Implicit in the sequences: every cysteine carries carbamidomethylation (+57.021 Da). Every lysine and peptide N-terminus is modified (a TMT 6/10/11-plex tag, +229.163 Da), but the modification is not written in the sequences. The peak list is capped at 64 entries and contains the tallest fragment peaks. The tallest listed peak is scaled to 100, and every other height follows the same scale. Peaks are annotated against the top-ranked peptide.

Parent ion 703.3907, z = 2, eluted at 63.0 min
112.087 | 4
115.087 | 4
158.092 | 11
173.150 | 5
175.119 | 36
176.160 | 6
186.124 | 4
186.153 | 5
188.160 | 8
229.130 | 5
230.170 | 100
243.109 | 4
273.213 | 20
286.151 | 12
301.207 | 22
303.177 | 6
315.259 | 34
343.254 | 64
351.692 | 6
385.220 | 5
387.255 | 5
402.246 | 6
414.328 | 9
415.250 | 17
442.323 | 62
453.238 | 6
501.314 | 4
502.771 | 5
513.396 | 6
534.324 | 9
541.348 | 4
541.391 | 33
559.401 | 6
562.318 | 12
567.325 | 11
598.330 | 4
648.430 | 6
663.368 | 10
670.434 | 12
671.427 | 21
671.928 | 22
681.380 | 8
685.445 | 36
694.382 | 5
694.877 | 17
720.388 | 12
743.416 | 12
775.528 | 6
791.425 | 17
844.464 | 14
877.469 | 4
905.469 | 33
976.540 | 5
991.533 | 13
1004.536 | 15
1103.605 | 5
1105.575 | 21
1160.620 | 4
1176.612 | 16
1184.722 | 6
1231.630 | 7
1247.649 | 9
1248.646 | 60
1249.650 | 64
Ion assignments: 112.087 (R-NH3 immonium), 158.092 (y1-NH3), 175.119 (y1), 229.130 (y2-NH3), 230.170 (intact tag), 243.109 (internal GAN), 273.213 (a1), 286.151 (y3-NH3), 301.207 (b1), 303.177 (y3), 385.220 (y4-NH3), 387.255 (a2), 402.246 (y4), 415.250 (b2), 501.314 (y5), 534.324 (a3), 562.318 (b3), 598.330 (y6-NH3), 663.368 (b4), 694.382 (parent-H2O^2+), 694.877 (parent-NH3^2+), 720.388 (b5), 743.416 (y8), 791.425 (b6), 844.464 (y9), 877.469 (a7), 905.469 (b7), 976.540 (a8), 991.533 (y10), 1004.536 (b8), 1103.605 (b9), 1105.575 (y11), 1160.620 (b10)
Candidates:
1) ANFTGANVVGAR: 0.99
Modifications: only the fixed ones; Theoretical neutral mass: 1404.7677 Da; Matched intensity: 46%; Bonds covered: 11 of 11; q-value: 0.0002; Source protein: Pentapeptide repeat (Synpcc7942_0415, Q31R72); Residues whose order the peaks leave open: none

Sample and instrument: organism=Synechococcus elongatus PCC 7942 = FACHB-805. The sample: strain: PCC 7942; time: dusk; extract: insoluble pellet fraction. For digestion, trypsin was used. Acquired on Orbitrap Fusion Lumos with HCD.